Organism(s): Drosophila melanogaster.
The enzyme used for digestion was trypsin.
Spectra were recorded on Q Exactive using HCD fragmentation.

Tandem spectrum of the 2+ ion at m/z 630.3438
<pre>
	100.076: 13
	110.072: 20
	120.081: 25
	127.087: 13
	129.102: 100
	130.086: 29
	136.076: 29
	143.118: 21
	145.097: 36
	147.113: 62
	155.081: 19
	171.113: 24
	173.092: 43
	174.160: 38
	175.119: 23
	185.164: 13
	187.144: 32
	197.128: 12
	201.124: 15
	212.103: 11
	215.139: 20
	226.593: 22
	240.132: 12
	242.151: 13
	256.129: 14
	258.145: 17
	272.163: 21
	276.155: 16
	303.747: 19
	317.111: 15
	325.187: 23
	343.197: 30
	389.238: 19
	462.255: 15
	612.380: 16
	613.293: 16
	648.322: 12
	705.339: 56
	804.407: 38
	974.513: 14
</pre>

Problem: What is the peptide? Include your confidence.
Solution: ATIGIVGGSDLEK
Estimated probability: 99%

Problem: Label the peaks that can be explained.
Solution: y1-H2O 129.102 | y1-NH3 130.086 | IG-CO internal 143.118 | a2 145.097 | y1 147.113 | b2-H2O 155.081 | IG internal 171.113 | b2 173.092 | TI-CO internal 187.144 | TI-H2O internal 197.128 | TI internal 215.139 | y2-H2O 258.145 | y2 276.155 | GGSD internal 317.111 | b4-H2O 325.187 | b4 343.197 | y3 389.238 | y6 648.322 | y7 705.339 | y8 804.407 | y10 974.513